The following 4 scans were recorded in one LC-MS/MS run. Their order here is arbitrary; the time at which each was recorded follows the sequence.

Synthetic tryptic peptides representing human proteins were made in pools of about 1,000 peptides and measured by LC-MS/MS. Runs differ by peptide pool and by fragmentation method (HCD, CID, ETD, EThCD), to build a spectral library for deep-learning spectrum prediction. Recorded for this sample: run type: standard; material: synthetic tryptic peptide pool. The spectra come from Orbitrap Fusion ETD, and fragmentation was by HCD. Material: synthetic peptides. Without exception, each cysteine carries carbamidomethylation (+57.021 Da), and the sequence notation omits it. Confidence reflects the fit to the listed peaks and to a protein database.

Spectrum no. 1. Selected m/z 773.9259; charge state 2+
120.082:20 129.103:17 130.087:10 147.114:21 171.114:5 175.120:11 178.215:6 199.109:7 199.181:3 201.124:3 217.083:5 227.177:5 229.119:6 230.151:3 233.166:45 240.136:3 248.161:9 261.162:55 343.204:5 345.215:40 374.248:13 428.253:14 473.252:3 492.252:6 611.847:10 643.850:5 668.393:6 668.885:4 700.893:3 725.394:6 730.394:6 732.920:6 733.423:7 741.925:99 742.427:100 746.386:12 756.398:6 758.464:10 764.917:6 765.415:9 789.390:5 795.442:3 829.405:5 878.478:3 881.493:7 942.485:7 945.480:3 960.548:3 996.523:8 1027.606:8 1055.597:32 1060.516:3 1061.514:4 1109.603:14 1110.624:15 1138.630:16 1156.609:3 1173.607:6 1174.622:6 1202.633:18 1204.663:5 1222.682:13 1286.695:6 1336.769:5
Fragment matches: y1 at 147.114; y2 at 248.161; y3 at 345.215; y4 at 492.252; y7 at 789.390; y8 at 945.480; y8++ at 473.252; y9 at 1060.516; y10 at 1173.607; y11 at 1286.695; y11++ at 643.850; b2 at 261.162; b3 at 374.248; b6 at 758.464; b7++ at 428.253; b9 at 1055.597; b10 at 1202.633; y1-H2O at 129.103; y1-NH3 at 130.087; y2-H2O at 230.151; y7-CH4SO at 725.394; y8-CH4SO at 881.493; y9-CH4SO at 996.523; y10-CH4SO at 1109.603; y11-CH4SO at 1222.682; y11-CH4SO++ at 611.847; b10-CH4SO at 1138.630; a2 at 233.166; a9 at 1027.606; a10 at 1174.622; prec-CH4SO++ at 741.925; prec-H2O++ at 764.917; prec-NH3++ at 765.415; internal PT-CO at 171.114; internal PT at 199.109; internal LI-CO at 199.181; internal LD-CO at 201.124; internal LI at 227.177; internal LD at 229.119; Imm-F at 120.082; prec-CH4SO++ isotope at 742.427; y10-CH4SO isotope at 1110.624
Putative peptide: FLILDRPAEM[+15.9949]PTK
P(correct): 99%
tR = 35.7 min

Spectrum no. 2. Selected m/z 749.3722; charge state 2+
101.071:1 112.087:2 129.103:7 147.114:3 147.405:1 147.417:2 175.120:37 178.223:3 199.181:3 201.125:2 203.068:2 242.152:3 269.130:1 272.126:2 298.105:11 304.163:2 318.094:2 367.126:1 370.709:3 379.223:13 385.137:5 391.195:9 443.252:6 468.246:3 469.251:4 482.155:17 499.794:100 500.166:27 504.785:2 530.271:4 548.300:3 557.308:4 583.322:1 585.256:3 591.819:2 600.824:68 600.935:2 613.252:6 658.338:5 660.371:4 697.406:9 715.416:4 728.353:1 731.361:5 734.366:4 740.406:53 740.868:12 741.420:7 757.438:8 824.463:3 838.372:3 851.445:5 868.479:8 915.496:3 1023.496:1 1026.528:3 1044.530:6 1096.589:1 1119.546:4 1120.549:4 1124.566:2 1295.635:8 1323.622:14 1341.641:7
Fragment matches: y1 at 175.120; y2 at 304.163; y3 at 391.195; y6 at 757.438; y6++ at 379.223; y7++ at 443.252; y8++ at 499.794; y9++ at 557.308; y10++ at 600.824; y11++ at 658.338; b3 at 298.105; b4 at 385.137; b5 at 500.166; b6 at 613.252; b12 at 1323.622; y4-NH3 at 530.271; y6-NH3 at 740.406; y6-NH3++ at 370.709; y9-NH3 at 1096.589; y9-H2O++ at 548.300; y10-H2O++ at 591.819; b4-H2O at 367.126; b5-H2O at 482.155; a6 at 585.256; a12 at 1295.635; internal DS at 203.068; internal LQ at 242.152; internal DSD at 318.094; internal PLRSE at 583.322; Imm-Q at 101.071; Imm-R-NH3 at 112.087; y6-NH3 isotope at 741.420
Putative peptide: [-17.0265]-QADSDLQPLRSER
P(correct): 99%
tR = 30.3 min

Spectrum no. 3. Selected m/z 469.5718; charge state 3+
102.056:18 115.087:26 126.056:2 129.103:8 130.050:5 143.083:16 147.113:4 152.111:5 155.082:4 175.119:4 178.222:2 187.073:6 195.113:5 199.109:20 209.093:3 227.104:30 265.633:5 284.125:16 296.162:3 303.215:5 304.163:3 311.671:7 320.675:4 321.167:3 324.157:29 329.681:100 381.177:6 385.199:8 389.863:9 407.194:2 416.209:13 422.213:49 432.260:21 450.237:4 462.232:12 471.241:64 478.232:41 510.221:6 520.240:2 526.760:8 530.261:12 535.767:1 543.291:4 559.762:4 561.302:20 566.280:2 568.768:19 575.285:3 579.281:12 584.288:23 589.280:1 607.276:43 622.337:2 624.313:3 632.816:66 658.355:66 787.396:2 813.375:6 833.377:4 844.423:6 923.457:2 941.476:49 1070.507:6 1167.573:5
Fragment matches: y1 at 147.113; y2 at 303.215; y2++ at 152.111; y3 at 432.260; y4 at 561.302; y5 at 658.355; y5++ at 329.681; y6 at 787.396; y7 at 844.423; y8 at 941.476; y8++ at 471.241; y9 at 1070.507; y9++ at 535.767; y10 at 1167.573; y10++ at 584.288; y10+++ at 389.863; y11++ at 632.816; y11+++ at 422.213; b2 at 143.083; y1-H2O at 129.103; y4-H2O at 543.291; y5-H2O++ at 320.675; y5-NH3++ at 321.167; y6-H2O++ at 385.199; y8-H2O at 923.457; y8-H2O++ at 462.232; y9-H2O++ at 526.760; y10-H2O++ at 575.285; a2 at 115.087; internal PG at 155.082; internal GE at 187.073; internal PP at 195.113; internal PE-CO at 199.109; internal PE-H2O at 209.093; internal PE at 227.104; internal EPG at 284.125; internal PPE at 324.157; internal PEPG at 381.177; internal PPEPG at 478.232; internal PEPGE at 510.221; internal PPEPGE at 607.276; Imm-E at 102.056
Putative peptide: AAPPEPGEPEERK
P(correct): 99%
tR = 16.0 min

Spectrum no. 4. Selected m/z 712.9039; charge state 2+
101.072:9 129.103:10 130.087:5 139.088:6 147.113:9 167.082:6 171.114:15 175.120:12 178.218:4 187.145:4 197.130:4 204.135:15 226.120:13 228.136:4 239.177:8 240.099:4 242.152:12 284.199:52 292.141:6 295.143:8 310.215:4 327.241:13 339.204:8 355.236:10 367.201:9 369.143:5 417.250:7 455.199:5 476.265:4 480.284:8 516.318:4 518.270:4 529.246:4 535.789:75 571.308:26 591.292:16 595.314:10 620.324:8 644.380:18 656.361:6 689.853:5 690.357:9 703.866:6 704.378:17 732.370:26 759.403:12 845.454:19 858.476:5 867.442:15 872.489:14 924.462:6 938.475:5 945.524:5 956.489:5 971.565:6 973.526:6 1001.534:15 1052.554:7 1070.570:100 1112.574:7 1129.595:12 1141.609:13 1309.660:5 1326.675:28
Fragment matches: y1 at 147.113; y2 at 204.135; y3 at 367.201; y4 at 480.284; y5 at 595.314; y6 at 732.370; y7 at 845.454; y8 at 973.526; y9 at 1070.570; y9++ at 535.789; y10 at 1141.609; y10++ at 571.308; y12++ at 656.361; b2 at 171.114; b3 at 284.199; b4 at 355.236; b9 at 945.524; y1-H2O at 129.103; y1-NH3 at 130.087; y8-NH3 at 956.489; y9-H2O at 1052.554; a4 at 327.241; internal PQ at 226.120; internal QI at 242.152; internal PQI at 339.204; internal PQIH at 476.265; internal HDLY at 529.246; internal PQIHD at 591.292; internal PQIHDL at 704.378; Imm-Q at 101.072
Putative peptide: LGLAPQIHDLYGK
P(correct): 99%
tR = 38.9 min